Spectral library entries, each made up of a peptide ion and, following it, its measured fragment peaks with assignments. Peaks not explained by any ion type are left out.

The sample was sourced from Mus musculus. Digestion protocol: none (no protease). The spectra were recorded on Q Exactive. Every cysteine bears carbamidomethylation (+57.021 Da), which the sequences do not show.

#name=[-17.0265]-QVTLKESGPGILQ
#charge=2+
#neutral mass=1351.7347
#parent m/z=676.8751
| MZ | rel_int | ion |
| ----- | ----- | ----- |
| 102.055 | 90 | Imm-E |
| 130.050 | 427 | y1-NH3 |
| 147.076 | 1000 | y1 |
| 155.081 | 48 | int(GP) |
| 187.144 | 57 | int(TL-CO) |
| 197.128 | 41 | int(TL-H2O) |
| 201.123 | 62 | int(VT) |
| 215.138 | 50 | int(TL) |
| 243.132 | 123 | y2-NH3 |
| 260.159 | 802 | y2 |
| 268.165 | 46 | int(PGI) |
| 312.154 | 94 | b3 |
| 397.245 | 58 | a4 |
| 402.197 | 49 | int(KESG) |
| 407.228 | 51 | b4-H2O |
| 425.237 | 77 | b4 |
| 527.319 | 101 | y5 |
| 584.341 | 79 | y6 |
| 664.366 | 89 | b6-H2O |
| 682.375 | 180 | b6 |
| 769.408 | 111 | b7 |
| 808.419 | 68 | b8-H2O |
| 826.429 | 124 | b8 |
| 928.507 | 112 | y9 |
| 962.490 | 174 | b10-H2O |
| 980.502 | 371 | b10 |
| 1065.592 | 156 | a11 |
| 1075.576 | 186 | b11-H2O |
| 1093.585 | 336 | b11 |
| 1188.658 | 75 | b12-H2O |
| 1206.672 | 132 | b12 |
Match probability: 99%